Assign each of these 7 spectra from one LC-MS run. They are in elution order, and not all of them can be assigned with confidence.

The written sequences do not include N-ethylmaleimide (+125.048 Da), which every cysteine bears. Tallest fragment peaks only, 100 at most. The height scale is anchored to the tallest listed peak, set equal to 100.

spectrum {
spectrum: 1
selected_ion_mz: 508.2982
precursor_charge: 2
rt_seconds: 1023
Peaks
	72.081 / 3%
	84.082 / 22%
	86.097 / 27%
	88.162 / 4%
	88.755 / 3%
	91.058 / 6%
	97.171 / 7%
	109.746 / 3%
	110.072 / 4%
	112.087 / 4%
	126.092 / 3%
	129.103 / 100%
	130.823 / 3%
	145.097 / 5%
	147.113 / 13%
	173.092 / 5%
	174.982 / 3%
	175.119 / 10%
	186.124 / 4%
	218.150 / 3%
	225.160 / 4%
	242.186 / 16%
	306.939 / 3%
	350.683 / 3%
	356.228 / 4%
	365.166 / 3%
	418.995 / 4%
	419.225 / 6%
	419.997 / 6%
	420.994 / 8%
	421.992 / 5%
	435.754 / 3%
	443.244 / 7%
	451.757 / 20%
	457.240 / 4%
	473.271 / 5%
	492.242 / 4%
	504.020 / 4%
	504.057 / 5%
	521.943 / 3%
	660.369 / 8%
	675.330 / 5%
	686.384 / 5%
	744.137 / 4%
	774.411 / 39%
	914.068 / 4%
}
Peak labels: 147.113 (y1 +K), 218.150 (y2 +A), 419.225 (y4 +SN), 660.369 (y6 +LQ), 774.411 (y7 +N), 451.757 (y8^2+ +K), 242.186 (b2 +LK), 356.228 (b3 +N), 129.103 (y1-18), 443.244 (y8-17^2+), 225.160 (b2-17), 84.082 (immonium K-17), 86.097 (immonium L/I)
Sequences that fit: {"LKNLQSNAK": "high"}

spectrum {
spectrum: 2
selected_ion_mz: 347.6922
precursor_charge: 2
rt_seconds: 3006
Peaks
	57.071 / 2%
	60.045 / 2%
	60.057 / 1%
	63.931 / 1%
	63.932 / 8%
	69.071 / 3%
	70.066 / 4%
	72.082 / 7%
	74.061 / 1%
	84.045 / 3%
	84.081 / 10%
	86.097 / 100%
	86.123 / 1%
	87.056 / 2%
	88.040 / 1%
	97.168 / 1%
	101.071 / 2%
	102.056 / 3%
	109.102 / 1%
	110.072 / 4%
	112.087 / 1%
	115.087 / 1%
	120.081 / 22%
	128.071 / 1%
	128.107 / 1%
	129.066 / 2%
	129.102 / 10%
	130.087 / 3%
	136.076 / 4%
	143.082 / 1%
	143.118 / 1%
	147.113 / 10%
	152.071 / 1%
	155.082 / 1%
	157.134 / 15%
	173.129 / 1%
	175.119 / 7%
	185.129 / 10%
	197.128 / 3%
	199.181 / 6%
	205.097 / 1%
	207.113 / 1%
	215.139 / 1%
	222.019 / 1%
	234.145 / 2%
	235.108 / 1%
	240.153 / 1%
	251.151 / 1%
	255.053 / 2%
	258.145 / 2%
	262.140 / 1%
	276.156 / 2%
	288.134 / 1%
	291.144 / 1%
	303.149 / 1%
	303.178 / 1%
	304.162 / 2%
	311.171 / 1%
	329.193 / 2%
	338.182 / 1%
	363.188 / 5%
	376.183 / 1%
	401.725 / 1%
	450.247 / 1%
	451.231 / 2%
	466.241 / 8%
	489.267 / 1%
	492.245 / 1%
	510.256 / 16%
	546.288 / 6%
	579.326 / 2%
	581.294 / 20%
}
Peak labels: -
Sequences that fit: no confident match

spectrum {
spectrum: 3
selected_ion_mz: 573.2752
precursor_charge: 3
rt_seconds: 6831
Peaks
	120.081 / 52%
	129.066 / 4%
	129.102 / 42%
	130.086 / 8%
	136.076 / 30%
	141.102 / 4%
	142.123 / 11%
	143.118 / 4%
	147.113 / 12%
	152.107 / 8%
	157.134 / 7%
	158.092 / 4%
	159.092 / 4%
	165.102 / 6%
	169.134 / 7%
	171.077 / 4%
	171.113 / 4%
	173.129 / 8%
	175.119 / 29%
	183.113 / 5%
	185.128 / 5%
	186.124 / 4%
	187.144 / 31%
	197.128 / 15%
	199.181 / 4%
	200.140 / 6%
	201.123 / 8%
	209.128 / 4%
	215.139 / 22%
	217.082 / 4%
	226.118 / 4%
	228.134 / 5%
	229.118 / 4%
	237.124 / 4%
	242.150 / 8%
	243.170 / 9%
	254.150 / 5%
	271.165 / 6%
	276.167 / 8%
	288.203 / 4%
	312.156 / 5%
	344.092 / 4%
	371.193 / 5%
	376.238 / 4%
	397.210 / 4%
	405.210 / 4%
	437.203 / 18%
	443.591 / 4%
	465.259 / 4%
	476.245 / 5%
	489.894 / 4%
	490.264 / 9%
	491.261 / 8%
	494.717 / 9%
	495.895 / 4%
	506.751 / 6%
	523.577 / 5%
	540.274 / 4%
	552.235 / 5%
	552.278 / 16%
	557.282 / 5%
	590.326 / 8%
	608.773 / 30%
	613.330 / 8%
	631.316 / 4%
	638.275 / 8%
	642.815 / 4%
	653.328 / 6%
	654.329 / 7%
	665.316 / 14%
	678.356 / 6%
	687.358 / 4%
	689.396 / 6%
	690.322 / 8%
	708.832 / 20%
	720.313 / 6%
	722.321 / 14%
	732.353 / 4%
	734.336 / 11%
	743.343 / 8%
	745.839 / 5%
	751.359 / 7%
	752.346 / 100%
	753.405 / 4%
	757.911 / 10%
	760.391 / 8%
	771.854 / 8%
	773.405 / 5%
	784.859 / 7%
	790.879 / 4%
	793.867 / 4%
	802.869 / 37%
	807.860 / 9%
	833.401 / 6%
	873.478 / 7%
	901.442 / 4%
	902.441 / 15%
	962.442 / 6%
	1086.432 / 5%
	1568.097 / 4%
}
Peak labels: 175.119 (y1 +R), 437.203 (y6^2+), 494.717 (y7^2+ +D), 552.235 (y8^2+ +D), 608.773 (y9^2+ +L), 665.316 (y10^2+ +I), 708.832 (y11^2+ +S), 752.346 (y12^2+ +S), 802.869 (y13^2+ +T), 215.139 (b2 +LT), 158.092 (y1-17), 1086.432 (y8-17), 743.343 (y12-18^2+), 793.867 (y13-18^2+), 197.128 (b2-18), 371.193 (b4-18), 187.144 (a2)
Sequences that fit: {"LTSSILDDCRANER": "very high"}

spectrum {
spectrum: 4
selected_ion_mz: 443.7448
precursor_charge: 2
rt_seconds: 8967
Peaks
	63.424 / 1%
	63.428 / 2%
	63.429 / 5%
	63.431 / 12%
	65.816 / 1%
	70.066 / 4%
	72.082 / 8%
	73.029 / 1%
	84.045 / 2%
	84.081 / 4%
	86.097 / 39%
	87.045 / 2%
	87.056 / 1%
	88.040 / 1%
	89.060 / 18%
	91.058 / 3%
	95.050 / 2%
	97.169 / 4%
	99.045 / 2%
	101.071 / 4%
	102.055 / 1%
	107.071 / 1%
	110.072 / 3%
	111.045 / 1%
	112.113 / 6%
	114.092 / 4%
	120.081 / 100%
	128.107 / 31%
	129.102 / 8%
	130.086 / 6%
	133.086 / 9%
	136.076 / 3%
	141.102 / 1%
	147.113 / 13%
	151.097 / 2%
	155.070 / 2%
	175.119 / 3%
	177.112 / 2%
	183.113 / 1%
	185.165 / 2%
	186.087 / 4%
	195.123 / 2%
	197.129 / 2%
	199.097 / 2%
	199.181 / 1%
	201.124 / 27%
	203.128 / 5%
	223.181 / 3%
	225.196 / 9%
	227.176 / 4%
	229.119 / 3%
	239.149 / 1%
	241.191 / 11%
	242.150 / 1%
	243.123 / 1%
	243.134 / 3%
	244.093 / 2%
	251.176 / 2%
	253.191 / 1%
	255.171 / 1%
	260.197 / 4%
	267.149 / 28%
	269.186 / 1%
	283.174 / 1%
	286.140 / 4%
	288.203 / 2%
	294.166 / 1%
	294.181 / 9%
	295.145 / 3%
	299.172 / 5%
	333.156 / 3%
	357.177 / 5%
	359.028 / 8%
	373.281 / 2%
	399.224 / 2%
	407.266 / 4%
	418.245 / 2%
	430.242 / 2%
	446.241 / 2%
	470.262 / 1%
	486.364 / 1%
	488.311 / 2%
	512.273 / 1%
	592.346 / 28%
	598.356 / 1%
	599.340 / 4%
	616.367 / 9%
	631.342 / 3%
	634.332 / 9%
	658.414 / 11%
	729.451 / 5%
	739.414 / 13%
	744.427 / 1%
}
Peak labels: 147.113 (y1 +K), 294.181 (y2 +F), 407.266 (y3 +L), 592.346 (y5 +GQ), 739.414 (y6 +F), 295.145 (b2 +FF), 129.102 (y1-18), 130.086 (y1-17), 267.149 (a2), 186.087 (internal GQ), 242.150 (internal QL), 299.172 (internal GQL), 333.156 (internal FGQ), 446.241 (internal FGQL), 84.045 (immonium Q-17), 84.081 (immonium K-17), 86.097 (immonium L/I), 101.071 (immonium Q), 120.081 (immonium F)
Sequences that fit: {"FFGQLFK": "low"}

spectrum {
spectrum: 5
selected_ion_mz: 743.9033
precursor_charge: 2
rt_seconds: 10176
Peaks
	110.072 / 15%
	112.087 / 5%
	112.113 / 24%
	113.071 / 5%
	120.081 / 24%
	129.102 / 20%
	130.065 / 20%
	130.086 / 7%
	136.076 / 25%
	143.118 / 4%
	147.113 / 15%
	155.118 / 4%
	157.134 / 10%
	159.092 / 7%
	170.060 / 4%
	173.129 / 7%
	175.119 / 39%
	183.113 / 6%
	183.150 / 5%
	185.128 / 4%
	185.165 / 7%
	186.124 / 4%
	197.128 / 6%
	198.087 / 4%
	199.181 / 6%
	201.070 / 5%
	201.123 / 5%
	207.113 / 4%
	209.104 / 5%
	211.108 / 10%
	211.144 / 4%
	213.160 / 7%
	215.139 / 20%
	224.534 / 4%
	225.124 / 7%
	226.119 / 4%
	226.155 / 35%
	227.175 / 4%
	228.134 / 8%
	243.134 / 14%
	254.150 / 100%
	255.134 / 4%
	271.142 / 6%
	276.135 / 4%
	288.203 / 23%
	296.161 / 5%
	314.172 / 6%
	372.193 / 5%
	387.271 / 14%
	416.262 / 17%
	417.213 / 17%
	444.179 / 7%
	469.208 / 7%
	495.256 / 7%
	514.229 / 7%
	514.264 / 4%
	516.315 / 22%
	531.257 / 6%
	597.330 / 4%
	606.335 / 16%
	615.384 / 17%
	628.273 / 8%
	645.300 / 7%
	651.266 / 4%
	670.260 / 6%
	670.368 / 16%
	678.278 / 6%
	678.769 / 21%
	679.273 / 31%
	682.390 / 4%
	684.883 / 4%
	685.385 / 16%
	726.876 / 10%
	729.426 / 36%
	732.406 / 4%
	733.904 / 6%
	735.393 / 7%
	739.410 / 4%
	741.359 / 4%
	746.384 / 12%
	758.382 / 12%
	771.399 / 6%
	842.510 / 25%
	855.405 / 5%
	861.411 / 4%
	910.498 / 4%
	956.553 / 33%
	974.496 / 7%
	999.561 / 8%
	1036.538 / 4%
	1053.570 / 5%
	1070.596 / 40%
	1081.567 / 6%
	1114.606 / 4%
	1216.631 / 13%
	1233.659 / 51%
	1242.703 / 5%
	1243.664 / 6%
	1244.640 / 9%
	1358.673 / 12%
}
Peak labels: -
Sequences that fit: no reliable match

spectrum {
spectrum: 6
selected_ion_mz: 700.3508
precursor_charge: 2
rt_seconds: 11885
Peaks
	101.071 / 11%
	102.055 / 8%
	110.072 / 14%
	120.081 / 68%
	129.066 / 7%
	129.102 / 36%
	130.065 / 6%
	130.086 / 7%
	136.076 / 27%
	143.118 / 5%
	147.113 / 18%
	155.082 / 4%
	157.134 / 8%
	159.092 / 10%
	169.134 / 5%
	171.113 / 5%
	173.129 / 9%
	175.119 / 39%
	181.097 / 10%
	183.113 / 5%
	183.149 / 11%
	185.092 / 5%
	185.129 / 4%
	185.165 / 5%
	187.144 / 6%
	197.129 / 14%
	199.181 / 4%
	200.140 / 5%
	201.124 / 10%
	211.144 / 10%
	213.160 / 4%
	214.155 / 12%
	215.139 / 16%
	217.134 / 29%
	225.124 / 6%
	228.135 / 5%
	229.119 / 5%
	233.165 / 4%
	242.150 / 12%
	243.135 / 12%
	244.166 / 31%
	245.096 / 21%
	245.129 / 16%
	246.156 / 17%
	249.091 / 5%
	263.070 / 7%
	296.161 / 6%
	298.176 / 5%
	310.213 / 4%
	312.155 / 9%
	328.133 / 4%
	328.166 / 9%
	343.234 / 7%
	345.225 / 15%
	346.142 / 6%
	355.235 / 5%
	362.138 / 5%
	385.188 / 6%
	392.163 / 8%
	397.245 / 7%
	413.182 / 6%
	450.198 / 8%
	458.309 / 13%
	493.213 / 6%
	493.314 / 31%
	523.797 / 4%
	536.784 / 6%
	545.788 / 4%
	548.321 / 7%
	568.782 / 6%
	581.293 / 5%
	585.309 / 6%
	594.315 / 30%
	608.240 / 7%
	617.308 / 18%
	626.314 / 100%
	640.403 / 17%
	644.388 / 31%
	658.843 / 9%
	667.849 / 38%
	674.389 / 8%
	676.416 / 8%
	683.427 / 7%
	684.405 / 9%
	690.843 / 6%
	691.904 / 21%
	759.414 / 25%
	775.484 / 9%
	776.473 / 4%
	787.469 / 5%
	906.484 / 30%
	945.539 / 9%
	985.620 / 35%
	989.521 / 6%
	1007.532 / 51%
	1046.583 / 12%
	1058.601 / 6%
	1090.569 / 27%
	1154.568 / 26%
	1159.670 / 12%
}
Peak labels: 175.119 (y1 +R), 246.156 (y2 +A), 345.225 (y3 +V), 458.309 (y4 +I), 644.388 (y5 +W), 759.414 (y6 +D), 906.484 (y7 +F), 1007.532 (y8 +T), 1154.568 (y9 +M(+15.99)), 626.314 (y10^2+ +P), 245.129 (b2 +FP), 392.163 (b3 +M(+15.99)), 493.213 (b4 +T), 989.521 (y8-18), 1090.569 (y9-64), 568.782 (y9-18^2+), 594.315 (y10-64^2+), 617.308 (y10-18^2+), 328.166 (b3-64), 217.134 (a2), 667.849 (precursor-64^2+), 690.843 (precursor-18^2+), 328.133 (internal PM(+15.99)T-18), 346.142 (internal PM(+15.99)T), 608.240 (internal PM(+15.99)TFD), 120.081 (immonium F), 159.092 (immonium W)
Sequences that fit: {"FPM(+15.99)TFDWIVAR isolated at M+1": "high"}

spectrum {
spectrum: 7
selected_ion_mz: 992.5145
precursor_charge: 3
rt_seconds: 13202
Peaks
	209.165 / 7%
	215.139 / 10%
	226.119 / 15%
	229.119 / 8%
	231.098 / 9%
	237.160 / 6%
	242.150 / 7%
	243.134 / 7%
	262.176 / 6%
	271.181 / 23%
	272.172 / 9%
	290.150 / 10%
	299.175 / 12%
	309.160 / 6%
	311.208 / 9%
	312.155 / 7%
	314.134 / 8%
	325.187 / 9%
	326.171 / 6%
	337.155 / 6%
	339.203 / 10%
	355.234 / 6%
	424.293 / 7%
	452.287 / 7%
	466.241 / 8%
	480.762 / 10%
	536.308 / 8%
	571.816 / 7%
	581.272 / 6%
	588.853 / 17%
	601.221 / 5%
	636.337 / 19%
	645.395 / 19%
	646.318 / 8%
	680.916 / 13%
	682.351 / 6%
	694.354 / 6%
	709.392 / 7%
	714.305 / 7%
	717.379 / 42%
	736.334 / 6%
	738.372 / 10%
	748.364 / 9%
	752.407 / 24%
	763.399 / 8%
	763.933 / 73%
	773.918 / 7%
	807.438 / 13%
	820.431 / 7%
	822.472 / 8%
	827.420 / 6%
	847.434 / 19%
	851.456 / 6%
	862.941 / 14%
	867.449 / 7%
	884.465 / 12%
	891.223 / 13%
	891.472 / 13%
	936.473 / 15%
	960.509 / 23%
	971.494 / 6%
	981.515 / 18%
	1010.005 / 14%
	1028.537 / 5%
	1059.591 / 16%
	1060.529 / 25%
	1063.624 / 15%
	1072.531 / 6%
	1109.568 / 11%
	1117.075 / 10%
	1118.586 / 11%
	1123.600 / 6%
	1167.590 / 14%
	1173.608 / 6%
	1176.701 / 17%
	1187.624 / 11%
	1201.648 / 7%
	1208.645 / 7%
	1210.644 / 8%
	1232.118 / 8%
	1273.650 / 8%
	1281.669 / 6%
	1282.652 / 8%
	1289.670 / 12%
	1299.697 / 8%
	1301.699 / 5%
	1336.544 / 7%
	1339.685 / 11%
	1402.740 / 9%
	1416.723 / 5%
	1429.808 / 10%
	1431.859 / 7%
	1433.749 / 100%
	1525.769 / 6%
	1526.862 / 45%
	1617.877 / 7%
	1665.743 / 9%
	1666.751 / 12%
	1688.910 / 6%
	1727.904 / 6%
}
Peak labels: -
Sequences that fit: no reliable match

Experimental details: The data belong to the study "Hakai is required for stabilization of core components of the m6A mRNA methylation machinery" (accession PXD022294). Source organism: Drosophila melanogaster. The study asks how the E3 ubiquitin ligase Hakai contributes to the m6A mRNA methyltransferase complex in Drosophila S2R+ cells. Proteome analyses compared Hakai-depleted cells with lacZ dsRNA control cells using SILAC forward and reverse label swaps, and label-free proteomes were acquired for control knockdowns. Recorded for this sample: strain: S2R+; material: cells; genotype: control knockdown (lacZ dsRNA). The digest was prepared with trypsin. Instrument used: Q Exactive Plus. Fragmentation used: HCD.